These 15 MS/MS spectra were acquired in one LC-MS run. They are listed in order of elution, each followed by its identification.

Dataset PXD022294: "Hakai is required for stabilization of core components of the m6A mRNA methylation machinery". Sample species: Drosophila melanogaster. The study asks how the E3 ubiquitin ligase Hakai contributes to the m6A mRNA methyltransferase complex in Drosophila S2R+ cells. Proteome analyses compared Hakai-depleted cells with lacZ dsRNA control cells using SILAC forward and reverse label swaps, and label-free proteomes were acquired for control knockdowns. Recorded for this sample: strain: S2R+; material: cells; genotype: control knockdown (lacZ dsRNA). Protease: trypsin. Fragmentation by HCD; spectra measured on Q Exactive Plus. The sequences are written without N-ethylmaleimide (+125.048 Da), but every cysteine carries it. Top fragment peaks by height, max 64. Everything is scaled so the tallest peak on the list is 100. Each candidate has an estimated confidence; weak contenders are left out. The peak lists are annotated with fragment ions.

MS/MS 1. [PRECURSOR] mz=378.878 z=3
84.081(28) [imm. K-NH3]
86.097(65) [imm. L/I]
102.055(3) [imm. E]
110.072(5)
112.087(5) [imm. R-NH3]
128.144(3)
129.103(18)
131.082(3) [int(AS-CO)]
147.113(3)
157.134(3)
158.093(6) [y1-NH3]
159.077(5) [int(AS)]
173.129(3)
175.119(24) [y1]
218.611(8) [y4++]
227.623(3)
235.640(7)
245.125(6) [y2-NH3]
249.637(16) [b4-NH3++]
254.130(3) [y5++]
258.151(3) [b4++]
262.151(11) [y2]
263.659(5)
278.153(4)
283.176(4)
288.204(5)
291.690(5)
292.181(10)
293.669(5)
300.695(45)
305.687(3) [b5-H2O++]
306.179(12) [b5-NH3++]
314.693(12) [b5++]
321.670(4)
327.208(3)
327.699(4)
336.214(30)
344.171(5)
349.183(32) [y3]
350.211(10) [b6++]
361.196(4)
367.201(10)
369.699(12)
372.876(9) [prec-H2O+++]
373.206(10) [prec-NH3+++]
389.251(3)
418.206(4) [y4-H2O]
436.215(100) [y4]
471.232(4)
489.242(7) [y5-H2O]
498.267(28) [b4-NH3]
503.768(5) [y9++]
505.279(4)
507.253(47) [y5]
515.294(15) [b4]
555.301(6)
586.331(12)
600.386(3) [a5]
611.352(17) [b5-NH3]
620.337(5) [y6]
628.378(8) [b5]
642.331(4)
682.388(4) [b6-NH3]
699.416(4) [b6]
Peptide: KRTELASSSR 99%

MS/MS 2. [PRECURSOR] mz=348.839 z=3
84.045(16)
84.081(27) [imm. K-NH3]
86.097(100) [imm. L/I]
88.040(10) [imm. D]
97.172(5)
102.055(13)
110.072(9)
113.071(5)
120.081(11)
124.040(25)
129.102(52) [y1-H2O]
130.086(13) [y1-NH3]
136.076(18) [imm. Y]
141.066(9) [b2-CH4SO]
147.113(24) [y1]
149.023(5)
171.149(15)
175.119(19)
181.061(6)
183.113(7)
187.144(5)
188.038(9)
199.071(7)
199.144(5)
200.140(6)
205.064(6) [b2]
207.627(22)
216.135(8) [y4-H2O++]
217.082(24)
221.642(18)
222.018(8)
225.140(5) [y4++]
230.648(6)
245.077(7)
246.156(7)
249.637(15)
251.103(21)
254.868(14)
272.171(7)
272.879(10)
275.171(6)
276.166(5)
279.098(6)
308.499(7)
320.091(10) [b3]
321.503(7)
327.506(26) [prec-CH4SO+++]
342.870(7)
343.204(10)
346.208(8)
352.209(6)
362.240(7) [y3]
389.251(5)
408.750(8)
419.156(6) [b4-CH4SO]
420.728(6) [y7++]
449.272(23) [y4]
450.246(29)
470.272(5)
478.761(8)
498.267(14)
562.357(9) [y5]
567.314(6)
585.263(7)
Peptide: GM(+15.99)DYLSSKK 99%

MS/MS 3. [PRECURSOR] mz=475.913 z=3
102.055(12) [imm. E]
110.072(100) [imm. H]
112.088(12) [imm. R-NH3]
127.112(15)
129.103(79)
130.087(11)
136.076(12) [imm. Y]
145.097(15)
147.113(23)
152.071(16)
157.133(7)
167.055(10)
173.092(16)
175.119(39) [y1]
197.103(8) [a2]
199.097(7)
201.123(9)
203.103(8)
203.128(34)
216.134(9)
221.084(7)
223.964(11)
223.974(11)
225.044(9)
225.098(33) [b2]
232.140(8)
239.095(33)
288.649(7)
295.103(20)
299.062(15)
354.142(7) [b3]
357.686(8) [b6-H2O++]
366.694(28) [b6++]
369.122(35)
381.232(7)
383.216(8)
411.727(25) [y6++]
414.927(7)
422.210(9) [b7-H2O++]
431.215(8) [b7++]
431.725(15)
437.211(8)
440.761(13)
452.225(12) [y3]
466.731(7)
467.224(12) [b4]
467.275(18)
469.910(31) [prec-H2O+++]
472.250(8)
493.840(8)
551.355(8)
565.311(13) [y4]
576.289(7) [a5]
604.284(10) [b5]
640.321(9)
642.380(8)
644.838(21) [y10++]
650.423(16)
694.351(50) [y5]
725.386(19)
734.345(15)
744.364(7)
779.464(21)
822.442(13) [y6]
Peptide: HSELHKELYNR 99%

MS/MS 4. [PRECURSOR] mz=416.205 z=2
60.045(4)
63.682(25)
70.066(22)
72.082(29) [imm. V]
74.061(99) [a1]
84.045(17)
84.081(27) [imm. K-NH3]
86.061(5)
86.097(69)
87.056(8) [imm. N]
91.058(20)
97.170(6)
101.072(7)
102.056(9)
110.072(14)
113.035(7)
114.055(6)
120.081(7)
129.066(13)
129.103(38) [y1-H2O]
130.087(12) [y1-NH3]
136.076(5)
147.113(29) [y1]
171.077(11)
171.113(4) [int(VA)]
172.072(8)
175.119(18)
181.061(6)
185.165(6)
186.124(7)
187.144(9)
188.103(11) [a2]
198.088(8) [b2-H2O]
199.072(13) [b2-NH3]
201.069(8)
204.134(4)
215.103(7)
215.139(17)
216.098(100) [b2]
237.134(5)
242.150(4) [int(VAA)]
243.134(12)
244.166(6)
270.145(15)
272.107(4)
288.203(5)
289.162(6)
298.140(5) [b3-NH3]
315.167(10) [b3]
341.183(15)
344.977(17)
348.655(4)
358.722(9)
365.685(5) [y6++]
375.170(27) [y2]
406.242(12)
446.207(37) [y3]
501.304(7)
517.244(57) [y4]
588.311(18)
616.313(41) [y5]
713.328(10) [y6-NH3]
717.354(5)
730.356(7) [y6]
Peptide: TNVAACK 99%

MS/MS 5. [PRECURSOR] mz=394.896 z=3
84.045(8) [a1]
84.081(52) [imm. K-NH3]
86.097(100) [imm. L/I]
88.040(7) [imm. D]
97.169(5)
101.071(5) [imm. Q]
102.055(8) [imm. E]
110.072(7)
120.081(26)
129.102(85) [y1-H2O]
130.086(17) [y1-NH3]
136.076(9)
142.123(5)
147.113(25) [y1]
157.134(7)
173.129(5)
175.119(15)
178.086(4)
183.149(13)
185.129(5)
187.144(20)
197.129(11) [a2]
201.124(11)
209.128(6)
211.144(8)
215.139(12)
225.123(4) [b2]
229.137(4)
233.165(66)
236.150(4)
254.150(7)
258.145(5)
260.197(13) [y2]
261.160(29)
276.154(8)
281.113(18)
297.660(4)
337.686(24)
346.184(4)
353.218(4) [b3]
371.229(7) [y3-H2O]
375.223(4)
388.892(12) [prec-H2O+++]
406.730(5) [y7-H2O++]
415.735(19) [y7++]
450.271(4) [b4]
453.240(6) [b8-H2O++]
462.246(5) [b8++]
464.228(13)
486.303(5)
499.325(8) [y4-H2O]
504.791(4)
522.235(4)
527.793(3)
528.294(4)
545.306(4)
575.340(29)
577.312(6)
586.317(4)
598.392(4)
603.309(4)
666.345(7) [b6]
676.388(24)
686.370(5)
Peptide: (-17.03)-QLKPTDKELK 99%

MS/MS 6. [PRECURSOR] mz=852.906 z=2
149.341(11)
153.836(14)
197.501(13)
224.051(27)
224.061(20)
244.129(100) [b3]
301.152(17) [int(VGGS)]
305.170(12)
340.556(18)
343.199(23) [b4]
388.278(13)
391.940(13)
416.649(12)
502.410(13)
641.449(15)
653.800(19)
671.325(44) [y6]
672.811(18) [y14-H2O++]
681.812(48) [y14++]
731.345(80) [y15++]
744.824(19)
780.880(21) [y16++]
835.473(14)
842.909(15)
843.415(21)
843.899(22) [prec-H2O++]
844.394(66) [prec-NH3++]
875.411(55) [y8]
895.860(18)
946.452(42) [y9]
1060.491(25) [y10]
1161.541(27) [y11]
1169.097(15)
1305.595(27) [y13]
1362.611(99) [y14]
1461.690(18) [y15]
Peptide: SGVVGGSTNAGFGTNSHR 99%

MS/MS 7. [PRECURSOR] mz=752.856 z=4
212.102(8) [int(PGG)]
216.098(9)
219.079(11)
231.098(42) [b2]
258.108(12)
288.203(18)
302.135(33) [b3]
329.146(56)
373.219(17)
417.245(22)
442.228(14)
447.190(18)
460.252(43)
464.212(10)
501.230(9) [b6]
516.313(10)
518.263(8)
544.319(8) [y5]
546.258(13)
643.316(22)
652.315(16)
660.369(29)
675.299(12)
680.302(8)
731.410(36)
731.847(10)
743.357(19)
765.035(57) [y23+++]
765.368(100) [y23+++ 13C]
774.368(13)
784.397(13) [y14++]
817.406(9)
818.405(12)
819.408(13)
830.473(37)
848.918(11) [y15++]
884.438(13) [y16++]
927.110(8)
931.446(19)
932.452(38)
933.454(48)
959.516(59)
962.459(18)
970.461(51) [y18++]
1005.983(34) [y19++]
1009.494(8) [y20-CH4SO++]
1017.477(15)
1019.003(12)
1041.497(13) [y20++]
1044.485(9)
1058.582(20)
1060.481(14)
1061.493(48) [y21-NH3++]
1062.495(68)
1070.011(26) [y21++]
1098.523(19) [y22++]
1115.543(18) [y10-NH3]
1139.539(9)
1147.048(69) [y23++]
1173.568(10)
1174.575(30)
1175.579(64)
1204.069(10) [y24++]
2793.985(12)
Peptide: TEAAGATNPGGAAGDAESYGKEM(+15.99)ALQSGRPK 90%
Further peaks fit a co-eluting peptide: AEQLENDDAVEIR (2+), giving y2 = 288.203, b3 = 329.146, y3 = 417.245, b4 = 442.228, y4 = 516.313, y7 = 817.406, y8 = 931.446, y10 = 1173.568

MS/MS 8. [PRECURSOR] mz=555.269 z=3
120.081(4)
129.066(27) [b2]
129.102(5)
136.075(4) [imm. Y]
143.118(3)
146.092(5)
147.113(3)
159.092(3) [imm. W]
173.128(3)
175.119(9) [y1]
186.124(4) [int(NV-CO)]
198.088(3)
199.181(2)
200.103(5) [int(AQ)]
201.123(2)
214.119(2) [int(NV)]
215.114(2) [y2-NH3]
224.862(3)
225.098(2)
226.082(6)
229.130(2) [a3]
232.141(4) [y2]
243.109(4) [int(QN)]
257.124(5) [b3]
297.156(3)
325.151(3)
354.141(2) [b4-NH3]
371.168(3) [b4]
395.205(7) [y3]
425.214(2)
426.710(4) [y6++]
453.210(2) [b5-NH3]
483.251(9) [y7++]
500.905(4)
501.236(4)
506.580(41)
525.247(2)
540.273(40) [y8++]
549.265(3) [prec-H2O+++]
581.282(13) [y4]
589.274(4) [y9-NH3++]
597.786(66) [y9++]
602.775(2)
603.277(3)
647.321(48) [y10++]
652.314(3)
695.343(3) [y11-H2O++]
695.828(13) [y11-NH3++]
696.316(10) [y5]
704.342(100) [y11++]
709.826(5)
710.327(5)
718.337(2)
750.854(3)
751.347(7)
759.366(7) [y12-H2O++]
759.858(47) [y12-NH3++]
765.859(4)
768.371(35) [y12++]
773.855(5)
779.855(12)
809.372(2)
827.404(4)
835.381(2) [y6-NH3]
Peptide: GAQNVDNLRDWYGR 99%

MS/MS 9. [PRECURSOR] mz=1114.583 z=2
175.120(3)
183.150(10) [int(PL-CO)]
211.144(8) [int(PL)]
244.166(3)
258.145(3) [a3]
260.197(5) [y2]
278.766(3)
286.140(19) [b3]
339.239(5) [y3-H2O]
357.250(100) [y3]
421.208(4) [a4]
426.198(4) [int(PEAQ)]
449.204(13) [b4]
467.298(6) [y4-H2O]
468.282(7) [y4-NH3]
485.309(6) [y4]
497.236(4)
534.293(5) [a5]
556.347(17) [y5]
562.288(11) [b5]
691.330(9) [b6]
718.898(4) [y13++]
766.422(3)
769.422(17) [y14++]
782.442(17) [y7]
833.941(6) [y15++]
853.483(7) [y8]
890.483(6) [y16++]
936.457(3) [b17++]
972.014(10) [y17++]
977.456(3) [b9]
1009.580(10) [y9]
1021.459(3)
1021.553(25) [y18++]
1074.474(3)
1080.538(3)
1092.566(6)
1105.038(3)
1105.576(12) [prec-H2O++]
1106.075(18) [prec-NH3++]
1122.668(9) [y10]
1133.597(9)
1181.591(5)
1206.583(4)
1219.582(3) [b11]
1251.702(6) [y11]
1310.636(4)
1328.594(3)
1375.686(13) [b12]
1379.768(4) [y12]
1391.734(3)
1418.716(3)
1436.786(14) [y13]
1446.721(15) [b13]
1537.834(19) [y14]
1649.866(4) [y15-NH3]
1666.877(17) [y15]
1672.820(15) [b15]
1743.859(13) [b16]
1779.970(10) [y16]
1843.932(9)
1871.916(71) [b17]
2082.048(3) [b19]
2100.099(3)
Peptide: ADVYLETGQELRAPEAQPLK 99%

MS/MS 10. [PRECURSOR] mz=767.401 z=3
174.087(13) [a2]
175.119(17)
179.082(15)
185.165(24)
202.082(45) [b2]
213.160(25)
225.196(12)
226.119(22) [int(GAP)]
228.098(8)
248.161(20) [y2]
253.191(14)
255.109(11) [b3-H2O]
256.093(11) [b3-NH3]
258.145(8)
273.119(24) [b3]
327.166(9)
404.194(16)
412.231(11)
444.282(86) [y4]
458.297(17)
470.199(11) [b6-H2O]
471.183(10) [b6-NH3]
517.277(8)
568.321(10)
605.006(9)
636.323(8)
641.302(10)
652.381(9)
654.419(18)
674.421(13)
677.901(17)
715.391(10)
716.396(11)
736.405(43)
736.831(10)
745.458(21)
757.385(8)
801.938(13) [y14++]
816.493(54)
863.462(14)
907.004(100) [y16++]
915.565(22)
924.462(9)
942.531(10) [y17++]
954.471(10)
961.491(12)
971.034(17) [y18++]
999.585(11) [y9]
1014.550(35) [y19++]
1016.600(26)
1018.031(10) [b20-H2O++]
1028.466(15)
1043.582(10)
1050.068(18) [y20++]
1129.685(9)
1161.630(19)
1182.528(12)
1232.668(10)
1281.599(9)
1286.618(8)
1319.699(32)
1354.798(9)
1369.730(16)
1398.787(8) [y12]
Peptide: NSASGAPLGFYHVQNITVPVTK 90%

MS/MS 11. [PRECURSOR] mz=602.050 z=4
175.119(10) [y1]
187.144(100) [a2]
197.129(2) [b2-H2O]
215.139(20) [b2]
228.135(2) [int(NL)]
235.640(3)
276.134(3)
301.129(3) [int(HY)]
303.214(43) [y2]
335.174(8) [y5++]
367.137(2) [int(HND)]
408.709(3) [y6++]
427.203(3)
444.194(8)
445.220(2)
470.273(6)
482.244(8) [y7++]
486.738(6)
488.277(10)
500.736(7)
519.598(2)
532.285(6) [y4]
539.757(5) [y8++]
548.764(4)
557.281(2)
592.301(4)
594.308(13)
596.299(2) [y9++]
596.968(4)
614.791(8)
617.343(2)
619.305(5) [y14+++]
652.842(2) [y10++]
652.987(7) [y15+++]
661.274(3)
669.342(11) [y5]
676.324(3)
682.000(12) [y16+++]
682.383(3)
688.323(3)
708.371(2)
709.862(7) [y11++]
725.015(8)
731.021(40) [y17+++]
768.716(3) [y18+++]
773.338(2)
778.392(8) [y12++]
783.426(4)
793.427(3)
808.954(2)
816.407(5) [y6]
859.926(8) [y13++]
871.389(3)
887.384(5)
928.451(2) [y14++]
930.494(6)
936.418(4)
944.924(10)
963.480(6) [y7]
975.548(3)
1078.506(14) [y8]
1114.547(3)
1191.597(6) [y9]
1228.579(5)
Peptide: TLFSTHYHNLIDFFHNDKR 99%

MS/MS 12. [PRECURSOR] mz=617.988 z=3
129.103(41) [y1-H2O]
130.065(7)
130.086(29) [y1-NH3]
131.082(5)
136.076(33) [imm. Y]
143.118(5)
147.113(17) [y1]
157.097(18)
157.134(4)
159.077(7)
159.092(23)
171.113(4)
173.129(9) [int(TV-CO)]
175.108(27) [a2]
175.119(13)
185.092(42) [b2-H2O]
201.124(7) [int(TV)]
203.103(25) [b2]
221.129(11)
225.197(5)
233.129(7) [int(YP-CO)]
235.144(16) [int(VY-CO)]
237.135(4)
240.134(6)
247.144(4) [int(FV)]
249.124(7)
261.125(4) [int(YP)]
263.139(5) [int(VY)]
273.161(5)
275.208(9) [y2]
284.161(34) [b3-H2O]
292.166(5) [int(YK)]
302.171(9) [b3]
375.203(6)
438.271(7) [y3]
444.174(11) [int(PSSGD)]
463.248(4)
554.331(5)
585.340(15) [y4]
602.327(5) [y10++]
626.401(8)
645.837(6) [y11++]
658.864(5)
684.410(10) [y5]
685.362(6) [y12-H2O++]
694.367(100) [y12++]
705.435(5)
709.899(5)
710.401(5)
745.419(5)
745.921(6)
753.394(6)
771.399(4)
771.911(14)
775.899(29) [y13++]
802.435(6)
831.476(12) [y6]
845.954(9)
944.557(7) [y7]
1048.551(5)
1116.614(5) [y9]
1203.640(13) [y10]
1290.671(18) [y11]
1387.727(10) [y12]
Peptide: TTVYPSSGDLFVFYKK 99%

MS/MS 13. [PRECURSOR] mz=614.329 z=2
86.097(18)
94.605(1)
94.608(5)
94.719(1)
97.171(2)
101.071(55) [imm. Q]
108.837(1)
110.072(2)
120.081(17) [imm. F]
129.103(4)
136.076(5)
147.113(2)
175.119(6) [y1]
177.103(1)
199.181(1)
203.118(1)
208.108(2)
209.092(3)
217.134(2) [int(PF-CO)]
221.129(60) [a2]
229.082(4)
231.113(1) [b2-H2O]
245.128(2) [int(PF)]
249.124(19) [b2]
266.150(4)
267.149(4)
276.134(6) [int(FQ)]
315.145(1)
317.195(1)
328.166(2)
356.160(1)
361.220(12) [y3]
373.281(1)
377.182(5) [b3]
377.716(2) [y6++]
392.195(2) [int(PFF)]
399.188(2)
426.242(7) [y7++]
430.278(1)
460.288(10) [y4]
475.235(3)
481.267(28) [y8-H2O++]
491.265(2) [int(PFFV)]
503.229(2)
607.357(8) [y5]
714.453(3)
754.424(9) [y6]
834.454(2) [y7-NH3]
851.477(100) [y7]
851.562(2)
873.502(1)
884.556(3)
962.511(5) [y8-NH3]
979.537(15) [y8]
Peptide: TFQPFFVSVR 99%

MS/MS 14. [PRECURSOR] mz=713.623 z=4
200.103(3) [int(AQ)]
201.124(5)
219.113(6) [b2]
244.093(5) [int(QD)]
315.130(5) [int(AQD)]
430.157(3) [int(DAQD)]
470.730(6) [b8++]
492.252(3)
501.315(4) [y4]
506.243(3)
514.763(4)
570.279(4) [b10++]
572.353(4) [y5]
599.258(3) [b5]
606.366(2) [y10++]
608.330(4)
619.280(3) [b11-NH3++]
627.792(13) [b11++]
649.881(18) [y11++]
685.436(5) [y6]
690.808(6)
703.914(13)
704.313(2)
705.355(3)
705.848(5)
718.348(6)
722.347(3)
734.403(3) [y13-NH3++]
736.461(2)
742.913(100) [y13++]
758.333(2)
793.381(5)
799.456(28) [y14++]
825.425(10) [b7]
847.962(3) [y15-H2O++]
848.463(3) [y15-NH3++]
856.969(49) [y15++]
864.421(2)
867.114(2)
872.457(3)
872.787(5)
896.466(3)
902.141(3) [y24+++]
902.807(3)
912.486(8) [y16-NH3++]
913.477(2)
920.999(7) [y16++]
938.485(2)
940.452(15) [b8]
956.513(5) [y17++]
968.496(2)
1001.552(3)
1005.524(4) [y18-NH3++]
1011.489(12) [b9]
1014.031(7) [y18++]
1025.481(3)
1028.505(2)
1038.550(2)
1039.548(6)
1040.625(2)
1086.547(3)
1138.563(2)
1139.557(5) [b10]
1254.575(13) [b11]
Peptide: FAQDHLLDAQDLGESQRLELAQVVR 99%

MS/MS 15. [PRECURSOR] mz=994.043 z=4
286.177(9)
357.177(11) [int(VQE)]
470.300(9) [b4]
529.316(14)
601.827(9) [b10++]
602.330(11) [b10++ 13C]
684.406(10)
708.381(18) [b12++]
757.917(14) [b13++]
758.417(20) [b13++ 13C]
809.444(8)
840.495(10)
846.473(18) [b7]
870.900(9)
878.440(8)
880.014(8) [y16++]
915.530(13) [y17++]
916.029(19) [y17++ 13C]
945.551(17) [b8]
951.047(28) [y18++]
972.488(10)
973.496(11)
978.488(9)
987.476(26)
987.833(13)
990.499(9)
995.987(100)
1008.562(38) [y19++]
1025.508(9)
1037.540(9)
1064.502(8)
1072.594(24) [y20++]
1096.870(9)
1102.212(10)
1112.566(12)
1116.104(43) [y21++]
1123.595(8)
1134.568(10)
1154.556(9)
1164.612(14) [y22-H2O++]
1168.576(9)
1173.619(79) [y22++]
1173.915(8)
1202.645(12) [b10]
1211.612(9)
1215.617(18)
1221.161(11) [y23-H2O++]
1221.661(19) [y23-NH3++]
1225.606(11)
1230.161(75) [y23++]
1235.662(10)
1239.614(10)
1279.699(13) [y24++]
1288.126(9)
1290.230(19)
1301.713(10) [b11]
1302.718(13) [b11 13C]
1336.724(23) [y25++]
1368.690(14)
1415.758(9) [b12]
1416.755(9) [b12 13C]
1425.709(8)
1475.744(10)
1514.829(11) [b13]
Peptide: LKEVYNVVQEVNVLDSQDAANLALLSRPELGVTFTK 90%